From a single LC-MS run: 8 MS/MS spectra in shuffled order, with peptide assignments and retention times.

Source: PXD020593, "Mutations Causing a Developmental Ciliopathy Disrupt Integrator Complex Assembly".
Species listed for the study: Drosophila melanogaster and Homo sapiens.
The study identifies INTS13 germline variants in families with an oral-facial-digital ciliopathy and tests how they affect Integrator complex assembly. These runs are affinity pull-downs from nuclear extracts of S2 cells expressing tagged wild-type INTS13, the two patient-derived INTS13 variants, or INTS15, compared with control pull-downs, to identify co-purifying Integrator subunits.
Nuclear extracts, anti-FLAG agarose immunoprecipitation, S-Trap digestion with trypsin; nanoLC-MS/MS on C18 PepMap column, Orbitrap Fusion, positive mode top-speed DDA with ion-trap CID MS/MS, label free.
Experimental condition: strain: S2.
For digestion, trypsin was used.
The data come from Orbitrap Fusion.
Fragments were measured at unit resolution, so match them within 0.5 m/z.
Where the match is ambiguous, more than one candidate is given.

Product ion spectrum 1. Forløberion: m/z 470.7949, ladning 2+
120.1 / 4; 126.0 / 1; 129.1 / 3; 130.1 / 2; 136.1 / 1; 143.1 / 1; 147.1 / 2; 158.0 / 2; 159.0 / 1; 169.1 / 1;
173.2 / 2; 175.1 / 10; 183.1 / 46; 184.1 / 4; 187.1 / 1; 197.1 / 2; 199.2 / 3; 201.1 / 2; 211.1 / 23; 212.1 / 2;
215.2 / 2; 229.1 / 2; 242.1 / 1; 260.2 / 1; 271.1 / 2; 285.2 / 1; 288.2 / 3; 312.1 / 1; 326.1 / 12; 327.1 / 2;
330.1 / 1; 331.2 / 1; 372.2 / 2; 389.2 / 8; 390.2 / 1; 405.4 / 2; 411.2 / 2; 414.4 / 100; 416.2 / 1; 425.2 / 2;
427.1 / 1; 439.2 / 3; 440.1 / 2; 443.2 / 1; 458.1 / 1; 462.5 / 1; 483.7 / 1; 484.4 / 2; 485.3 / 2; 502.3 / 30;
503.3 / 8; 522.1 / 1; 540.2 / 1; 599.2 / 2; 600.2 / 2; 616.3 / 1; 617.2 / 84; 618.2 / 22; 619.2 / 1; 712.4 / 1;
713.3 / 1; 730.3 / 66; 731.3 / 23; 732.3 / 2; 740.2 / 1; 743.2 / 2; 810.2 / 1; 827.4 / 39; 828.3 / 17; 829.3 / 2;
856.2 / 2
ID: IPLDLTLR, probability 99%
Ions assigned:
175.1,y1
288.2,y2
389.2,y3
502.3,y4
617.2,y5
730.3,y6
827.4,y7
414.4,y7++
211.1,b2
439.2,b4
271.1,y2-NH3
372.2,y3-NH3
600.2,y5-NH3
183.1,a2
390.2,y3 M+1
503.3,y4 M+1
618.2,y5 M+1
731.3,y6 M+1
828.3,y7 M+1
Recorded at 24.8 min

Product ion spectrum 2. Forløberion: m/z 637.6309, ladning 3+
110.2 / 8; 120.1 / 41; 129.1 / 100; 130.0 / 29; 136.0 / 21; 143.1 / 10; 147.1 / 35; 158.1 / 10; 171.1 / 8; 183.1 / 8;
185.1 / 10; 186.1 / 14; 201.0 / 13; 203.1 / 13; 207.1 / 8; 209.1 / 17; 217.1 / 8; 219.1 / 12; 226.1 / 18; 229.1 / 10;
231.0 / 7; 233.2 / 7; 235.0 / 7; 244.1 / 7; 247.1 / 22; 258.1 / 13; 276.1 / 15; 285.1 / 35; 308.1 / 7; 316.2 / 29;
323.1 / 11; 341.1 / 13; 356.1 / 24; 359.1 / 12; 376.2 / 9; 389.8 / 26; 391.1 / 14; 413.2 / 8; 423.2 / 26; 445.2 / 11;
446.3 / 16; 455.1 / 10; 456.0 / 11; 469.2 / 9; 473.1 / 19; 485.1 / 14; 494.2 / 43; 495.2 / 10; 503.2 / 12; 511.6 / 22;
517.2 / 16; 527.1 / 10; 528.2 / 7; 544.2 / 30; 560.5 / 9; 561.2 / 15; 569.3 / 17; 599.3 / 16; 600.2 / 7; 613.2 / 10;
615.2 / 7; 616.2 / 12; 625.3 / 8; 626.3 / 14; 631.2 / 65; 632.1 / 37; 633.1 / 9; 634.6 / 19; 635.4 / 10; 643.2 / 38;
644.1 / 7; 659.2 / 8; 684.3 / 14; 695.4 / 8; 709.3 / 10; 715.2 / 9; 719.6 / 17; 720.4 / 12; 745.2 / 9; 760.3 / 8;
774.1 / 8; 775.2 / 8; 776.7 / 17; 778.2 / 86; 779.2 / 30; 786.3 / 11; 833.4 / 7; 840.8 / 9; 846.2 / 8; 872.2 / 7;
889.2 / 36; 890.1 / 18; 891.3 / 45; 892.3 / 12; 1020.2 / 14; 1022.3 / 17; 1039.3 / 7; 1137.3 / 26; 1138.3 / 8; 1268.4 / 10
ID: DDKNAVMDMLFHAFEK, probability 99%
Ions assigned:
147.1,y1
276.1,y2
423.2,y3
494.2,y4
631.2,y5
316.2,y5++
778.2,y6
389.8,y6++
891.3,y7
446.3,y7++
1022.3,y8
511.6,y8++
1137.3,y9
569.3,y9++
1268.4,y10
634.6,y10++
684.3,y11++
776.7,y13++
840.8,y14++
231.0,b2
359.1,b3
473.1,b4
544.2,b5
643.2,b6
774.1,b7
889.2,b8
1020.2,b9
709.3,b12++
129.1,y1-H2O
613.2,y5-H2O
760.3,y6-H2O
455.1,b4-H2O
456.0,b4-NH3
527.1,b5-NH3
625.3,b6-H2O
872.2,b8-NH3
615.2,a6
445.2,b8++ or a4
120.1,Imm-F
495.2,y4 M+1
644.1,b6 M+1
779.2,y6 M+1
890.1,b8 M+1
892.3,y7 M+1
1138.3,y9 M+1
Recorded at 33.1 min

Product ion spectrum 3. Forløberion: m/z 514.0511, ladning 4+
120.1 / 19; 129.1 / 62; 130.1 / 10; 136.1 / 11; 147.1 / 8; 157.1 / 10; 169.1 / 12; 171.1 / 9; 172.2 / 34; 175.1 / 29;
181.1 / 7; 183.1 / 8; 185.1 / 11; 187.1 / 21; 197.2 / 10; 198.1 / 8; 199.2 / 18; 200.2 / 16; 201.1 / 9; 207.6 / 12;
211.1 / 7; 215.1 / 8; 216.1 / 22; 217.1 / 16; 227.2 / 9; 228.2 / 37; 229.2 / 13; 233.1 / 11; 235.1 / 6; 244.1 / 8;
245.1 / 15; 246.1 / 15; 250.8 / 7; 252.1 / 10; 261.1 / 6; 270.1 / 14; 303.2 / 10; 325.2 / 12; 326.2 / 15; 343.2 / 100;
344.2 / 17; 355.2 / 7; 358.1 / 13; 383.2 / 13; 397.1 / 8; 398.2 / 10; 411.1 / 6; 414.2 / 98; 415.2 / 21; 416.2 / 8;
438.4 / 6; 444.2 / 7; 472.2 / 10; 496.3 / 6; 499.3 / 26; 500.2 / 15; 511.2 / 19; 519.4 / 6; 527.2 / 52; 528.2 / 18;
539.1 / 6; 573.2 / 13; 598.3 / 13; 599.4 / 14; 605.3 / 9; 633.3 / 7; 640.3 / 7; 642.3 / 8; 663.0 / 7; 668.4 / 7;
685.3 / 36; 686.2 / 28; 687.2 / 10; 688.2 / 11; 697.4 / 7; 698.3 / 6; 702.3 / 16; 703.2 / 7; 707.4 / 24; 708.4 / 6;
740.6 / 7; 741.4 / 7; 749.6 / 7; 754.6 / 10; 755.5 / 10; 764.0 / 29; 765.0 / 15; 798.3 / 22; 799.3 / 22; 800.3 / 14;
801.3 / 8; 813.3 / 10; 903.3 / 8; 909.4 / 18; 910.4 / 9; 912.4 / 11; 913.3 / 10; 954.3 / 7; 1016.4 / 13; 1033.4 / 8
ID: SKPFLSGADIKPTALIAPAR, probability 99%
Ions assigned:
175.1,y1
343.2,y3
172.2,y3++
414.2,y4
527.2,y5
640.3,y6
909.4,y9
519.4,y10++
633.3,y12++
697.4,y14++
216.1,b2
573.2,b5
903.3,b9
1016.4,b10
707.4,b14++
764.0,b15++
228.2,y2-H2O
325.2,y3-H2O
326.2,y3-NH3
397.1,y4-NH3
642.3,b6-H2O
663.0,b13-H2O++
157.1,y1-H2O or b3++
120.1,Imm-F
415.2,y4 M+1
528.2,y5 M+1
910.4,y9 M+1
Recorded at 22.8 min

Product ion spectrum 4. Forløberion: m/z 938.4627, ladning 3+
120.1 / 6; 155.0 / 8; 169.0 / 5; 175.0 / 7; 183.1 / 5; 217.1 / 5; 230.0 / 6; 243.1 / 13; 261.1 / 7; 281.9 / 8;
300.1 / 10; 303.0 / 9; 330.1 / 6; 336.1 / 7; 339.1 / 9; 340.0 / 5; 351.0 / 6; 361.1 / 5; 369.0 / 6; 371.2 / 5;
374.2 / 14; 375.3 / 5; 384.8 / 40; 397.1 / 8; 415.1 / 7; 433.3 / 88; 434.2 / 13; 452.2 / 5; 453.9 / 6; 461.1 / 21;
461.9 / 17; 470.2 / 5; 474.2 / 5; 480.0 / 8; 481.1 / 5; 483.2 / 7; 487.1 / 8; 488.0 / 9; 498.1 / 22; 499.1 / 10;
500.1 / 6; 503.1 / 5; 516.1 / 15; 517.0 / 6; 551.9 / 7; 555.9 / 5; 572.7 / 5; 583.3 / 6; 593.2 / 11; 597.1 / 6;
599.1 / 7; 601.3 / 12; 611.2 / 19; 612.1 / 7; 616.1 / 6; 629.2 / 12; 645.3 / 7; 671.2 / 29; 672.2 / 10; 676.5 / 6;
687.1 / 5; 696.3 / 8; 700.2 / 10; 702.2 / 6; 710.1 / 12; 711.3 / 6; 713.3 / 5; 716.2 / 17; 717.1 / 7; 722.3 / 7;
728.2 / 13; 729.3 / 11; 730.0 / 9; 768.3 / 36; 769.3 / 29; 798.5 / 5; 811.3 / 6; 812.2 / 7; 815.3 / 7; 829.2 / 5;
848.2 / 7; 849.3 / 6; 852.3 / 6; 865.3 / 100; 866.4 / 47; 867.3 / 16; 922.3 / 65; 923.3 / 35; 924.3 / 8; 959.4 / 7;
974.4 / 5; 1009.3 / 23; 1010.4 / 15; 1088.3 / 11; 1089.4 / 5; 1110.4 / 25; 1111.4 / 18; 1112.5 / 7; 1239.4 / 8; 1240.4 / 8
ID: EGLDTIVTQMLNQMETSGPPPLSAQR, probability 99%
Ions assigned:
175.0,y1
303.0,y2
374.2,y3
461.1,y4
671.2,y6
768.3,y7
384.8,y7++
865.3,y8
433.3,y8++
922.3,y9
1009.3,y10
1110.4,y11
1239.4,y12
300.1,b3
415.1,b4
516.1,b5
629.2,b6
728.2,b7
1088.3,b10
722.3,b13++
852.3,b15++
169.0,b2-H2O
397.1,b4-H2O
498.1,b5-H2O
611.2,b6-H2O
710.1,b7-H2O
811.3,b8-H2O
488.0,a5
700.2,a7
601.3,b11++ or a6
517.0,b5 M+1
612.1,b6-H2O M+1
672.2,y6 M+1
711.3,b7-H2O M+1
866.4,y8 M+1
923.3,y9 M+1
1010.4,y10 M+1
1089.4,b10 M+1
1111.4,y11 M+1
1240.4,y12 M+1
Recorded at 41.3 min

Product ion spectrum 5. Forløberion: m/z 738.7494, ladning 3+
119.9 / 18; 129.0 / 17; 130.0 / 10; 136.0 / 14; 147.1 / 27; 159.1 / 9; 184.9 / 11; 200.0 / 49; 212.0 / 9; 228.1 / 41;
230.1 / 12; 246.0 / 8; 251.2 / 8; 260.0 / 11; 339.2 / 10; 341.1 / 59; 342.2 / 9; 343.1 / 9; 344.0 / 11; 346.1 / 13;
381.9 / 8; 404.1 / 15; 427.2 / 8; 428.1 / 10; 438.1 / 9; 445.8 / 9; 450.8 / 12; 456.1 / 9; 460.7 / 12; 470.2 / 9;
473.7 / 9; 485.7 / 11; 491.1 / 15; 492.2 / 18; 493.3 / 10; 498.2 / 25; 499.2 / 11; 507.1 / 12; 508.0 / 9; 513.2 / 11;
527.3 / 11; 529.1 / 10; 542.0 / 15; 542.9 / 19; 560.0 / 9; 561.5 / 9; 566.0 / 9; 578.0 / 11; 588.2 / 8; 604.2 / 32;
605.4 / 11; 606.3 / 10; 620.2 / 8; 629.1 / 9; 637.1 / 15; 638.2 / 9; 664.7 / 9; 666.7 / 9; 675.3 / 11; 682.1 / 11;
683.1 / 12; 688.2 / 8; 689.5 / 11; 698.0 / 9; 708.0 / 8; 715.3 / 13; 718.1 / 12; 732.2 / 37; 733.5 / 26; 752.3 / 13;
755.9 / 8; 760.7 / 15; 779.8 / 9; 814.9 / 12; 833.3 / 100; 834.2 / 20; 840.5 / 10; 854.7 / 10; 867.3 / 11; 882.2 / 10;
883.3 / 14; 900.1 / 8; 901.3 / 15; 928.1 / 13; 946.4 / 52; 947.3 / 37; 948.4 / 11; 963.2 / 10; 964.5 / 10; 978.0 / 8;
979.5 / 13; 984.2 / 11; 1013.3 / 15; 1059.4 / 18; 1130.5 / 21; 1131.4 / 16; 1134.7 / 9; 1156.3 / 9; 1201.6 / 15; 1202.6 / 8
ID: NLISNEQTIAAIITQLSSAVK, probability 99%
Ions assigned:
147.1,y1
246.0,y2
404.1,y4
491.1,y5
604.2,y6
732.2,y7
833.3,y8
946.4,y9
1059.4,y10
1130.5,y11
566.0,y11++
1201.6,y12
341.1,b3
428.1,b4
1013.3,b9
542.9,b10++
883.3,b8-NH3
200.0,a2
228.1,b2 or y2-H2O
605.4,y6 M+1
834.2,y8 M+1
947.3,y9 M+1
1131.4,y11 M+1
1202.6,y12 M+1
Recorded at 41.6 min

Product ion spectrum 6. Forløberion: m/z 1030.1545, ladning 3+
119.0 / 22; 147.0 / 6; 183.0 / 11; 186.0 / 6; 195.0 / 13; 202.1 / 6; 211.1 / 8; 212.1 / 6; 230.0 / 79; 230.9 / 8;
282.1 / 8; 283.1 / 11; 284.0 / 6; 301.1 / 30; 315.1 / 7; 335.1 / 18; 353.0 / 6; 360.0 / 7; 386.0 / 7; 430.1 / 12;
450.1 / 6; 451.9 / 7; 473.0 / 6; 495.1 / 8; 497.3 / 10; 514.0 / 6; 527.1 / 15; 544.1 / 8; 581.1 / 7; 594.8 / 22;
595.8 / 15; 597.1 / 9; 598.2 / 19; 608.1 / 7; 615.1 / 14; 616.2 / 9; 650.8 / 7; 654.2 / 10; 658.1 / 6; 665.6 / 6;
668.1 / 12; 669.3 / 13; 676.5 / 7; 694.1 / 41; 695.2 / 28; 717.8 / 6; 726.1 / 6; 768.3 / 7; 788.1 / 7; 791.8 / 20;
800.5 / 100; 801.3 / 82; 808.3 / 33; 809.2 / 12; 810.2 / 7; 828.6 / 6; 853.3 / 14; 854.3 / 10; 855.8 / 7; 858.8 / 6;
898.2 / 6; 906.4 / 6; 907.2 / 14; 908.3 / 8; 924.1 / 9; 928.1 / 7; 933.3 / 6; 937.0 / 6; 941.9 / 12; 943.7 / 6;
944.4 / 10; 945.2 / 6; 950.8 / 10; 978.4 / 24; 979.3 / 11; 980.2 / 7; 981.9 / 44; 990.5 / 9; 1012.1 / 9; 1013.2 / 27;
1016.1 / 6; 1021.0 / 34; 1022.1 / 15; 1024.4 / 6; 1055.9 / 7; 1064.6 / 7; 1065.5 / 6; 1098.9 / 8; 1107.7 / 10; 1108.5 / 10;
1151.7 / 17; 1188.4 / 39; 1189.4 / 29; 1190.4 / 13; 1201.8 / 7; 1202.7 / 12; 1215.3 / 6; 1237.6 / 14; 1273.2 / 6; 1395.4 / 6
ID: TQAENAATSSSPGHQSTSSAPIAVNPFDSTK, probability 99%
Ions assigned:
147.0,y1
335.1,y3
450.1,y4
597.1,y5
694.1,y6
808.3,y7
907.2,y8
978.4,y9
1188.4,y11
594.8,y11++
1021.0,y20++
1064.6,y21++
1151.7,y23++
1273.2,y26++
230.0,b2
301.1,b3
430.1,b4
544.1,b5
615.1,b6
950.8,b20++
1012.1,y20-H2O++
1098.9,y22-H2O++
283.1,b3-H2O
527.1,b5-NH3
598.2,b6-NH3
668.1,b7-H2O
669.3,b7-NH3
906.4,b19-H2O++
941.9,b20-H2O++
933.3,a10
990.5,b21-H2O++ or y30-H2O+++
1237.6,y25++ or b26-H2O++
809.2,y7 M+1
908.3,y8 M+1
979.3,y9 M+1
1189.4,y11 M+1
Recorded at 19.9 min

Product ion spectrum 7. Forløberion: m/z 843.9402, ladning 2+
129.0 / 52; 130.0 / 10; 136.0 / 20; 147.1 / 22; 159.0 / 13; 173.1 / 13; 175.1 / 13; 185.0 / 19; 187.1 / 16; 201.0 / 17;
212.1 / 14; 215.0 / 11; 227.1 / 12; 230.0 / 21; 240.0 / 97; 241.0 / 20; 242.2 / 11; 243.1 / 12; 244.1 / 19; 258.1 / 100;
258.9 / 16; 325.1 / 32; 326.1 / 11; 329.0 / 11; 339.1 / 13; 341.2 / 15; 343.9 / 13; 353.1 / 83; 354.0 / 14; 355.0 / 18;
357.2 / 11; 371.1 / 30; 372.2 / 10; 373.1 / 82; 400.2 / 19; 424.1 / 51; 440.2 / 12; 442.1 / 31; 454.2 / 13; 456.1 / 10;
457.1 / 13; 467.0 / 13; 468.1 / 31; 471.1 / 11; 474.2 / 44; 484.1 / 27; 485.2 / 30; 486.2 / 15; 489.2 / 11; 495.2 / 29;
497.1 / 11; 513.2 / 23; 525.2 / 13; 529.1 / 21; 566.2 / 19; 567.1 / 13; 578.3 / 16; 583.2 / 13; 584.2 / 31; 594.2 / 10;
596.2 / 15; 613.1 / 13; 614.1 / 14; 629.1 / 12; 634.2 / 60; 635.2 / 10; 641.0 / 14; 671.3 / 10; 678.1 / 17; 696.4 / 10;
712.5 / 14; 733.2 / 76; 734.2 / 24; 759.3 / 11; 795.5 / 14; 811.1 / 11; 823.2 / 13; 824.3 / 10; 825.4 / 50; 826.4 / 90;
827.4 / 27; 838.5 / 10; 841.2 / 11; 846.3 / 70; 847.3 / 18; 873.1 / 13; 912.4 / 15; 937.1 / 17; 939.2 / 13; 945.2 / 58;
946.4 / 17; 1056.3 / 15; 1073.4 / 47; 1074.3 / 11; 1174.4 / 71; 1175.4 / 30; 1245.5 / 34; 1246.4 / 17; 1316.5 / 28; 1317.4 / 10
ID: EQIAATQVIVC[Carbamidomethyl]TPEK, probability 99%
Ions assigned:
147.1,y1
373.1,y3
474.2,y4
634.2,y5
733.2,y6
846.3,y7
945.2,y8
1073.4,y9
1174.4,y10
1245.5,y11
1316.5,y12
258.1,b2
371.1,b3
442.1,b4
513.2,b5
614.1,b6
841.2,b8
129.0,y1-H2O
456.1,y4-H2O
457.1,y4-NH3
240.0,b2-H2O
353.1,b3-H2O
495.2,b5-H2O
596.2,b6-H2O
230.0,a2
485.2,a5
424.1,b4-H2O or y7++
372.2,b3 M+1
635.2,y5 M+1
734.2,y6 M+1
847.3,y7 M+1
946.4,y8 M+1
1074.3,y9 M+1
1175.4,y10 M+1
1246.4,y11 M+1
1317.4,y12 M+1
Recorded at 20.7 min

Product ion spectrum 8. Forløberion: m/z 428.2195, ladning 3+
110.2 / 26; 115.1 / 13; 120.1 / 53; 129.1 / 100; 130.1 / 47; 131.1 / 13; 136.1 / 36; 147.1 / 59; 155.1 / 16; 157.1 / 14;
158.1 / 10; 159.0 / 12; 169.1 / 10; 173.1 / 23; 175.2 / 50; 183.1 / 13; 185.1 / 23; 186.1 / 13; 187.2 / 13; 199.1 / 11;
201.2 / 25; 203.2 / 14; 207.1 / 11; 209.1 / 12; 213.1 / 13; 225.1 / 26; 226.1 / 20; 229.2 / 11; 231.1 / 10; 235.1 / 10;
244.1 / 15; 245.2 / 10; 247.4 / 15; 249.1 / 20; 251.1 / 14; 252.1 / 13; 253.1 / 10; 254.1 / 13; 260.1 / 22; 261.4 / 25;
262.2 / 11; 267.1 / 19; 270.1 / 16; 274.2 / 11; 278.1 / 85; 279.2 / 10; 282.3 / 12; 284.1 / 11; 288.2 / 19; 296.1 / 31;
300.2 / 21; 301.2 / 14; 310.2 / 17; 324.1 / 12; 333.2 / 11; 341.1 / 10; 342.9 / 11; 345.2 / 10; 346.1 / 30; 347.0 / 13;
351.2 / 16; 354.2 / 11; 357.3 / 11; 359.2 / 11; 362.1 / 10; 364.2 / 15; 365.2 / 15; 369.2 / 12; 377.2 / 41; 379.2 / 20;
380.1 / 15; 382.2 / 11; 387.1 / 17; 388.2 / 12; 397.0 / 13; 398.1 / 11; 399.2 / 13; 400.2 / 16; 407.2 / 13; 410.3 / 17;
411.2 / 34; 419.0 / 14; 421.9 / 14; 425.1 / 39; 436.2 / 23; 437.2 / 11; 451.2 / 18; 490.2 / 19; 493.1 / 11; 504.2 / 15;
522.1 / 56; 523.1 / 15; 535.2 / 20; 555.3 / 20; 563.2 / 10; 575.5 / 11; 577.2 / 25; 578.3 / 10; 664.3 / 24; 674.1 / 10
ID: ASHEPPSSLVMK, probability 99%
Ions assigned:
147.1,y1
278.1,y2
377.2,y3
490.2,y4
577.2,y5
664.3,y6
159.0,b2
296.1,b3
425.1,b4
522.1,b5
310.2,b6++
129.1,y1-H2O
260.1,y2-H2O
359.2,y3-H2O
504.2,b5-H2O
523.1,b5 M+1
578.3,y5 M+1
Recorded at 13.2 min